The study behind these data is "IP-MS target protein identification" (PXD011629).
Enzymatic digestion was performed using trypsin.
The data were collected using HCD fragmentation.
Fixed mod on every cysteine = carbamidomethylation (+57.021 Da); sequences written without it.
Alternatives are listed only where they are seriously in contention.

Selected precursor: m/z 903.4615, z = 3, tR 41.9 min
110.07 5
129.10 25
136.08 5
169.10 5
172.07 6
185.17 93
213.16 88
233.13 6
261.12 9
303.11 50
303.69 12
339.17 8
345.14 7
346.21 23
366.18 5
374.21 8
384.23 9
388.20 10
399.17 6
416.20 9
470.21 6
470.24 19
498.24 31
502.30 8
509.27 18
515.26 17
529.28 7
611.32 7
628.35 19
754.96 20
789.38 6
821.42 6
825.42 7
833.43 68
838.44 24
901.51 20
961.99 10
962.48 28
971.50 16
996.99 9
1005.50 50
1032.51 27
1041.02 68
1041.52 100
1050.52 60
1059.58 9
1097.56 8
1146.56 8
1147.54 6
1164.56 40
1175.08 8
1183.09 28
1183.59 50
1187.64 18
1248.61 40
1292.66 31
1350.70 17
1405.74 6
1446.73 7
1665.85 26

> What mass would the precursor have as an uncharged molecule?
Using (m/z − 1.00728) × 3, the mass is 2707.363 Da.

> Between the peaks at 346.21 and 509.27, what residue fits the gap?
The gap equals 163.06 and corresponds to tyrosine (Y), which has a residue mass of 163.06.

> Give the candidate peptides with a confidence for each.
- VLMGNIASGAEPYIKNPDSNKYAQK 0.99

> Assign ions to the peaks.
1041.52 is y19(2+) iso1; 185.17 is a2; 213.16 is b2; 833.43 is y14(2+); 1041.02 is y19(2+); 1050.52 is y9; 1005.50 is y18(2+); 303.11 is internal MGN; 1183.59 is y22(2+) iso1; 1248.61 is y23(2+); 1164.56 is y10; 1292.66 is y11; 498.24 is b5-17; 1183.09 is y22(2+); 1032.51 is y9-18; 1665.85 is y14; 129.10 is y1-18; 838.44 is y7; 346.21 is y3; 628.35 is b6; 509.27 is y4; 515.26 is b5; 961.99 is y17(2+); 996.99 is y18-17(2+); 416.20 is internal LMGN; 261.12 is internal PY; 502.30 is internal PYIK; 1097.56 is y20(2+); 1146.56 is y10-18; 374.21 is internal PYI; 345.14 is internal SGAE; 611.32 is b6-17; 825.42 is b9-18; 1405.74 is y12; 1147.54 is y10-17; 233.13 is internal PY-28; 172.07 is internal GN; 821.42 is y7-17; 136.08 is immonium Y

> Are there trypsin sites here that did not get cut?
The peptide has 2, after K15 and K21.

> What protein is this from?
Dedicator of cytokinesis protein 10 (DOCK10, Q96BY6, Homo sapiens), residues 514 to 538.

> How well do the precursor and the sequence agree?
m/z (calc) = 903.4619; error = -0.5 ppm.

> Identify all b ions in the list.
b2, b5 and b6.